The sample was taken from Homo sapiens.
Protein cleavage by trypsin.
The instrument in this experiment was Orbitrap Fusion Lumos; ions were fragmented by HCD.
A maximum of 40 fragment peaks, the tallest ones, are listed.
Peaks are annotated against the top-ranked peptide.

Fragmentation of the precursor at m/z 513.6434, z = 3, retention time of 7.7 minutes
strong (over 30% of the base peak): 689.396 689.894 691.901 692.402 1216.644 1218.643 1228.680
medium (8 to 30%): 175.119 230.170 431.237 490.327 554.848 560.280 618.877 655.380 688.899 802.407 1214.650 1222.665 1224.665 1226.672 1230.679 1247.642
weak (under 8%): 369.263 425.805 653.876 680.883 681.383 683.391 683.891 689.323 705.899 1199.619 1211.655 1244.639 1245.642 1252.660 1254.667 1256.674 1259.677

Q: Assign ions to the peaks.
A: y1 175.12, y3 431.24, b4++ 554.85, y4 560.28, b3++ 490.33, y6 802.41, b5++ 618.88, b1++ 369.26, b2++ 425.81, y5 689.32

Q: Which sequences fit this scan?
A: (tmtpro)-K(tmtpro)LEEQQR [very high]

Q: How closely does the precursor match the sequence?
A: m/z (calc) = 513.6431; error = +0.7 ppm.

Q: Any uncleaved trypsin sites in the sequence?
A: Uncut after K1; total 1.